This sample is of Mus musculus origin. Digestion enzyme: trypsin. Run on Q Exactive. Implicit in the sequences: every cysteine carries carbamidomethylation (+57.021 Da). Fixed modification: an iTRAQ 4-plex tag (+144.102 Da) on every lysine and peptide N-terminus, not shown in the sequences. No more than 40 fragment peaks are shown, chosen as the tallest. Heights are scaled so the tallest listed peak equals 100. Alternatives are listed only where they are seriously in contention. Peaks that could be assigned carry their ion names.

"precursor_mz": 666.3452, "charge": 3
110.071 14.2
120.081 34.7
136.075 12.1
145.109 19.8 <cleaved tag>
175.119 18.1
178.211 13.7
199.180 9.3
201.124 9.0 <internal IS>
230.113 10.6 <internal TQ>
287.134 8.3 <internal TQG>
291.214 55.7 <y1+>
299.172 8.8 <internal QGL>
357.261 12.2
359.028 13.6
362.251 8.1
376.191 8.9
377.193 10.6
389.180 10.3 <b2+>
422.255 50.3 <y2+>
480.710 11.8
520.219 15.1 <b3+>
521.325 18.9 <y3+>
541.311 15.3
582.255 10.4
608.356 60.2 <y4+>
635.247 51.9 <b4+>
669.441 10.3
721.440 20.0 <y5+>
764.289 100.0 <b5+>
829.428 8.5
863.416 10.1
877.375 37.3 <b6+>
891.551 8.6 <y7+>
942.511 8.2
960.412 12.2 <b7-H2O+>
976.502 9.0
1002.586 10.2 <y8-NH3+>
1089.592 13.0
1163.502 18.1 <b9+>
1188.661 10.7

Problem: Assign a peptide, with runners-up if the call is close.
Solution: DEMDEITQGLISVMK (very strong)

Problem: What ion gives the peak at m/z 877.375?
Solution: m/z: 877.375 | Ion: b6+ | Description: the first 6 residues (DEMDEI), charge 1+